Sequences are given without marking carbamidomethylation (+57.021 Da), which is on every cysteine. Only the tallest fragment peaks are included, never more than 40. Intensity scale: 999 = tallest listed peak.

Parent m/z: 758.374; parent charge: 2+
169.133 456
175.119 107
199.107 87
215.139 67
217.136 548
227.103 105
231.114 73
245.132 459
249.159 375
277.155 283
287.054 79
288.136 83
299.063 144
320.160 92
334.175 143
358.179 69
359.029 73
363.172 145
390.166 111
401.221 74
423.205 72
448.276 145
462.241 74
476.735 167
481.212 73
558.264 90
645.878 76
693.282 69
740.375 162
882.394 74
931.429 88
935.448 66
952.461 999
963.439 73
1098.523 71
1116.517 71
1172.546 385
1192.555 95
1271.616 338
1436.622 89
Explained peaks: 448.276: y4; 740.375: y6; 952.461: y8; 476.735: y8++; 558.264: y9++; 1172.546: y10; 1271.616: y11; 245.132: b2; 401.221: b4; 217.136: a2; 231.114: internal-MV; 288.136: internal-MVG; 320.160: internal-VGY
Best match: LMVGYPDYETSLK 0.99
Mods: none
Molecular formula: C69H106N14O22S
Monoisotopic mass: 1514.7327 Da
Explained intensity: 53%
Bond coverage: 6 of 12
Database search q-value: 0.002
Neutral mass: 1514.733 Da
Stretches of unproven order: L1-M2, P6-D7, Y8-E9, T10-K13

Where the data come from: The sample comes from Aquifex aeolicus. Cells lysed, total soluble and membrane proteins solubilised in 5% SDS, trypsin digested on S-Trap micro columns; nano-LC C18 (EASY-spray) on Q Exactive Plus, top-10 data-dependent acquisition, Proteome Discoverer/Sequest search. Sample conditions: strain: VF5; material: cells; medium: SME mineral medium with thiosulfate under H2/CO2; time: late exponential phase; extract: total protein extract (5% SDS), S-Trap digestion. The digest was prepared with trypsin. MS/MS fragmentation: HCD.